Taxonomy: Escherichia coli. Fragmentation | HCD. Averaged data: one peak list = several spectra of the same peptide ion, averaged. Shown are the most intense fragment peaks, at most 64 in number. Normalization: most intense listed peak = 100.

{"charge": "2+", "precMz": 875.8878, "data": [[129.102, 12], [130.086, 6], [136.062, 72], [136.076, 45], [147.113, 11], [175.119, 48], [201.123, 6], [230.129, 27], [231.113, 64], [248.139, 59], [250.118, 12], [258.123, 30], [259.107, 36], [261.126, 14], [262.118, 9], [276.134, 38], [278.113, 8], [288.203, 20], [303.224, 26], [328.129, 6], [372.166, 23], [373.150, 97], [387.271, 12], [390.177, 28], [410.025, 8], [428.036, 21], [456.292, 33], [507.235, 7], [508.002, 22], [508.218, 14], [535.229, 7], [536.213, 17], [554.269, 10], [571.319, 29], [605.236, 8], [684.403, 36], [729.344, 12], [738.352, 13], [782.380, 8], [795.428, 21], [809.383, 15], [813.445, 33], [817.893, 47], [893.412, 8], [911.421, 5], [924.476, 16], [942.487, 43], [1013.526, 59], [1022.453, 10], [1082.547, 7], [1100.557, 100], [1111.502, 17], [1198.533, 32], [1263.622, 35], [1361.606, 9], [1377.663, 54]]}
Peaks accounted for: y1 +R 175.119, y2 +I 288.203, y3 +V 387.271, y4 +S(ph) 554.269, y6 +LD 782.380, y7 +E 911.421, y9 +AE 1111.502, y10 +S 1198.533, y11 +Y 1361.606, b2 +QF 276.134, b3 +N 390.177, y4-H3PO4 456.292, y5-H3PO4 571.319, y6-H3PO4 684.403, y7-H3PO4 813.445, y7-H2O 893.412, y8-H3PO4 942.487, y8-H2O 1022.453, y9-H3PO4 1013.526, y10-H3PO4 1100.557, y11-H3PO4 1263.622, y12-H3PO4 1377.663, b2-H2O 258.123, b2-NH3 259.107, b3-H2O 372.166, b3-NH3 373.150, b4-H2O 535.229, b4-NH3 536.213, a2 248.139, int. NY-CO 250.118, int. FN 262.118, int. NY 278.113, Y immonium 136.076
Proposed peptide: QFNYSAEELDS(ph)VIR
Confidence in the match: 99%
Monoisotopic mass: 1749.7611 Da
Intensity explained: 69%
Protein's organism: Escherichia coli